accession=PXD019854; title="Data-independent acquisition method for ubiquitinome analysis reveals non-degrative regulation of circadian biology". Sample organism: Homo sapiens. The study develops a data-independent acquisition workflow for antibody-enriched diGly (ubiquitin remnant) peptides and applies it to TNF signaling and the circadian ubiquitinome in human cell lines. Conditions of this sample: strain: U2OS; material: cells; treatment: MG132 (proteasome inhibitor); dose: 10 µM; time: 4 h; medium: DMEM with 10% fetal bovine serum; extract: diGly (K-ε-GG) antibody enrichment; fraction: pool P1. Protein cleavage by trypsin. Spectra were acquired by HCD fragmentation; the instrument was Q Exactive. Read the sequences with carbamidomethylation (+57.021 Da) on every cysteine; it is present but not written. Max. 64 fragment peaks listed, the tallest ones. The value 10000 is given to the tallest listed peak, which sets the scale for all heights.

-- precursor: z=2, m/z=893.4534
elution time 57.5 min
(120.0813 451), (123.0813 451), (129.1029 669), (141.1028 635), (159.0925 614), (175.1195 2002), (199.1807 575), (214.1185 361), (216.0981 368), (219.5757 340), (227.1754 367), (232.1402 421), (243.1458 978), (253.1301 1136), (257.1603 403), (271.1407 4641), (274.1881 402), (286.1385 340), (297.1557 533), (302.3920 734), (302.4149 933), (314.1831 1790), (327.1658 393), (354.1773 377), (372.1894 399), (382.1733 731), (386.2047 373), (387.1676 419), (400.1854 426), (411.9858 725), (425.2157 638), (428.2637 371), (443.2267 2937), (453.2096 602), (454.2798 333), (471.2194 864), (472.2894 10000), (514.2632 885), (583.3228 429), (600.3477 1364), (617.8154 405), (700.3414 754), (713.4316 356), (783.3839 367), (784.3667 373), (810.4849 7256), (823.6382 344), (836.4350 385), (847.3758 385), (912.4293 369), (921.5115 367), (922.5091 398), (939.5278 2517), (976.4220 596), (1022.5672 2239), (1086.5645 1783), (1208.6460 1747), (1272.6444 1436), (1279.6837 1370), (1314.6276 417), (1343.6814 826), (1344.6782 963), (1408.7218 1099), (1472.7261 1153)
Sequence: AK[GG]EAWM[Oxidation]EPLQPTVR [99%]
Mods: a diglycine remnant of ubiquitin on K2 and oxidation on M6
Molecular formula: C78H124N22O24S
Calculated mass: 1784.8880 Da
Precursor error: +2.4 ppm
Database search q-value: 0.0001
Protein: Ras GTPase-activating protein 4 (RASA4, O43374)
Position in protein: 520-533
Taxon: Homo sapiens
Neutral mass: 1784.892 Da
Fragment ions:
175.1195: y1
274.1881: y2
472.2894: y4
600.3477: y5
713.4316: y6
810.4849: y7
939.5278: y8
1086.5645: y9
1272.6444: y10
1343.6814: y11
1472.7261: y12
314.1831: b2
443.2267: b3
514.2632: b4
700.3414: b5
847.3758: b6
976.4220: b7
1314.6276: b10
257.1603: y2-NH3
454.2798: y4-H2O
583.3228: y5-NH3
921.5115: y8-H2O
922.5091: y8-NH3
1022.5672: y9-CH4SO
1208.6460: y10-CH4SO
1279.6837: y11-CH4SO
1408.7218: y12-CH4SO
297.1557: b2-NH3
425.2157: b3-H2O
783.3839: b6-CH4SO
912.4293: b7-CH4SO
327.1658: int. QPT
354.1773: int. K[GG]E-H2O
372.1894: int. K[GG]E
387.1676: int. EAW
159.0925: Imm-W
1344.6782: y11 13C